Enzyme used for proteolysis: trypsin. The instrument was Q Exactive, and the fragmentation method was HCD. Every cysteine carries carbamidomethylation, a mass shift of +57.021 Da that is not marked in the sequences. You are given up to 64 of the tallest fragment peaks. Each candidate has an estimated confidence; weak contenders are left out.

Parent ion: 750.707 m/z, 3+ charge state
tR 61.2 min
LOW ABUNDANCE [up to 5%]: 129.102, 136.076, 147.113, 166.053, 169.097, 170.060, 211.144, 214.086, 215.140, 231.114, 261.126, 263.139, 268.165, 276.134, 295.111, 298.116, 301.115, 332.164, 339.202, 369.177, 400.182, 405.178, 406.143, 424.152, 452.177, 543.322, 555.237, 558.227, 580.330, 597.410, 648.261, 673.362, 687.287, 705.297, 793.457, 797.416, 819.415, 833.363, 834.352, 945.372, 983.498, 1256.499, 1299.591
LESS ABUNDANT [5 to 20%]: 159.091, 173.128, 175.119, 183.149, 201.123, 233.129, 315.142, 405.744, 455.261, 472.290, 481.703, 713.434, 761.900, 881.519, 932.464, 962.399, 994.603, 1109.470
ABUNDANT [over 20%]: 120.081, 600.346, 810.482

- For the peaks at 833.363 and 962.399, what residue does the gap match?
  Observed difference: 129.036. Matching residue: glutamate (E). Residue mass: 129.043.

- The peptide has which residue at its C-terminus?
  Arginine (R).

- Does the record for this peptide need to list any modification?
  Yes, oxidation on M10.

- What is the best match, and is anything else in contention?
  WQGADFQEFM[Oxidation]IAPLGAPSLR
How sure: 99%

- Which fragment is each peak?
  175.119 y1, 472.290 y4, 543.322 y5, 600.346 y6, 713.434 y7, 810.482 y8, 405.744 y8++, 881.519 y9, 994.603 y10, 315.142 b2, 558.227 b5, 705.297 b6, 833.363 b7, 962.399 b8, 1109.470 b9, 1256.499 b10, 455.261 y4-NH3, 793.457 y8-NH3, 298.116 b2-NH3, 687.287 b6-H2O, 945.372 b8-NH3, 169.097 internal AP, 173.128 internal SL-CO, 183.149 internal PL-CO, 201.123 internal SL, 211.144 internal PL, 261.126 internal M[Oxidation]I, 268.165 internal PLG, 276.134 internal FQ, 295.111 internal FM[Oxidation], 332.164 internal M[Oxidation]IA, 339.202 internal APLG, 405.178 internal FQE, 406.143 internal EFM[Oxidation]-H2O, 424.152 internal EFM[Oxidation], 120.081 imm F, 159.091 imm W

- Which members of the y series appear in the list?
  y1, y4, y5, y6, y7, y8, y9 and y10.